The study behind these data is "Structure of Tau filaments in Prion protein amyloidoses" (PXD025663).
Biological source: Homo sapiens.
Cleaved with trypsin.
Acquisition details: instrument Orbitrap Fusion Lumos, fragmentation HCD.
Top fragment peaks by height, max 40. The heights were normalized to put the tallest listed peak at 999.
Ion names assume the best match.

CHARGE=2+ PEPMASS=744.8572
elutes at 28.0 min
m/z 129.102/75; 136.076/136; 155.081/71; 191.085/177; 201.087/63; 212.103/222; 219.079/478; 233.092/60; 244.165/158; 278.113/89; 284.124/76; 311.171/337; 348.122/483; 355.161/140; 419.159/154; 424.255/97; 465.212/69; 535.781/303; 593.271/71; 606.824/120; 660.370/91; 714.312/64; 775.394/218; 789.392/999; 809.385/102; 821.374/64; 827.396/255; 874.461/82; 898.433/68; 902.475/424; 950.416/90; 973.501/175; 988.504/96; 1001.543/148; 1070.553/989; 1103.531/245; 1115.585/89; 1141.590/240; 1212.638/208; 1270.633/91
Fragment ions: 1070.553 = y_10+, 348.122 = b_3+, 219.079 = b_2+, 535.781 = y_10++, 1141.590 = y_11+, 191.085 = a_2+, 973.501 = y_9+, 244.165 = y_2+, 419.159 = b_4+, 355.161 = b_4-CH4SO+, 660.370 = y_6+, 1270.633 = y_12+, 284.124 = b_3-CH4SO+, 129.102 = y_1-H2O+, 155.081 = b_2-CH4SO+, 201.087 = internal AE
Peptide call: M(ox)AEAPPSEAMTLPK
ID confidence: high
Molecular formula: C63H105N15O22S2 | Calculated mass: 1487.7000 Da | Share of listed intensity explained: 46% | Bond coverage: 6 of 13 | Protein: Microtubule-associated protein 2 (MAP2, P11137) | Organism: Homo sapiens | Precursor neutral mass: 1487.700 Da | Order not shown by the fragments: M1-A2, P6-E8, A9-L12, P13-K14
Likely also present: YNPNVLPVQC(cam)TGK, 2+, precursor 745.38. Ions: 278.113 = b_2+, 465.212 = y_4+, 593.271 = y_5+, 789.392 = y_7+, 902.475 = y_8+, 1001.543 = y_9+, 1115.585 = y_10+, 1212.638 = y_11+